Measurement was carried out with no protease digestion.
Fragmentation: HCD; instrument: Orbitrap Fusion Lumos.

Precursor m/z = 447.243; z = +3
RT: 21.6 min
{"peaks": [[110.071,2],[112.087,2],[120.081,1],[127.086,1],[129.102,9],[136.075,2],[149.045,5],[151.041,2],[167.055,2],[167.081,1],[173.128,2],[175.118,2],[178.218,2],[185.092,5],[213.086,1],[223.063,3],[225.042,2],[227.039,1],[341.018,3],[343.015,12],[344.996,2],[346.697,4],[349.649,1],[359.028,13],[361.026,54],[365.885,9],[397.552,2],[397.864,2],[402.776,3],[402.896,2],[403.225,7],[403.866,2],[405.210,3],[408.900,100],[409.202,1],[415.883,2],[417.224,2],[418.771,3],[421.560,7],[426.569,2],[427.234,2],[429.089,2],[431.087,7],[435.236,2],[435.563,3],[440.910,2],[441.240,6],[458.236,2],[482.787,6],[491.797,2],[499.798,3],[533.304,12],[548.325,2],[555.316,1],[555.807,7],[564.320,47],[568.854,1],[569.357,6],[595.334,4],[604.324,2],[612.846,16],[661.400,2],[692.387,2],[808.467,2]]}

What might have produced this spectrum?
DPYRFKKRTE
Chance of being right: 0.99

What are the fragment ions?
immonium R-17 (112.087); immonium F (120.081); immonium Y (136.075); a2 (185.092); b2 (213.086); y3 (405.210); y9(3+) (408.900); int PYR (417.224); precursor-18(3+) (441.240); y7(2+) (482.787); y4 (533.304); y8-18(2+) (555.316); y8-17(2+) (555.807); y8(2+) (564.320); int YRFK (595.334); y9(2+) (612.846); y5 (661.400); int PYRFK (692.387); y6 (808.467)